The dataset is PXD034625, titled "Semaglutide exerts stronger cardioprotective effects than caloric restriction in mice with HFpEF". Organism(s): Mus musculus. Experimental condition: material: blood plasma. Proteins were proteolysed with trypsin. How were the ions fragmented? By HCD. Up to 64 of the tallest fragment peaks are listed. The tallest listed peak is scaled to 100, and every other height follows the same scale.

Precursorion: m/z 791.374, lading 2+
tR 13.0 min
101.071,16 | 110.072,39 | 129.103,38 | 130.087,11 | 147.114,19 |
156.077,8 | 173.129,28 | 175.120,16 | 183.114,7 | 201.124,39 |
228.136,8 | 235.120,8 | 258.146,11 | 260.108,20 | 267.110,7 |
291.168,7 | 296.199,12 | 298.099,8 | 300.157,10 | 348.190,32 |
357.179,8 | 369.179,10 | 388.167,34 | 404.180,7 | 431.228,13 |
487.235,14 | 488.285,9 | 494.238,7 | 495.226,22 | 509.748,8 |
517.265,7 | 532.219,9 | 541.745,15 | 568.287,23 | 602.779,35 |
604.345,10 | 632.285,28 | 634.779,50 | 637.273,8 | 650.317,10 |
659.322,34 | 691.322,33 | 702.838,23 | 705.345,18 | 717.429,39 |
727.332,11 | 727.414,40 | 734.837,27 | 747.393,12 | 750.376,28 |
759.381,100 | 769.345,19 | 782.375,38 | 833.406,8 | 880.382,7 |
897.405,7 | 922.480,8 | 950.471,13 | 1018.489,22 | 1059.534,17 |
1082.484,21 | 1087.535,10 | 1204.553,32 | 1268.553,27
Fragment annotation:
147.114,y1 +K
291.168,y3 +GS
348.190,y4 +G
495.226,y5 +M(ox)
632.285,y6 +H
769.345,y7 +H
897.405,y8 +Q
1082.484,y10 +GQ
541.745,y10++
1268.553,y12 +GE
634.779,y12++
691.322,y13++ +I
734.837,y14++ +S
201.124,b2 +LS
950.471,b9
1087.535,b10 +H
129.103,y1-H2O
130.087,y1-NH3
431.228,y5-CH4SO
568.287,y6-CH4SO
705.345,y7-CH4SO
833.406,y8-CH4SO
880.382,y8-NH3
1018.489,y10-CH4SO
509.748,y10-CH4SO++
1204.553,y12-CH4SO
602.779,y12-CH4SO++
659.322,y13-CH4SO++
702.838,y14-CH4SO++
183.114,b2-H2O
296.199,b3-H2O
173.129,a2
922.480,a9
1059.534,a10
759.381,p-CH4SO++
782.375,p-H2O++
258.146,int SIG
300.157,int IGE
357.179,int IGEG
101.071,imm. Q
110.072,imm. H
Sequence: LSIGEGQQHHM(ox)GGSK (prob. 99%)
Modifications: oxidation on M11
Cleavages seen: 11 of 14
Protein: Fibrinogen gamma chain (Fgg, Q8VCM7)
Position in protein: 417-431
Residues the ladder does not order: G4-E5, G6-Q7, G13-S14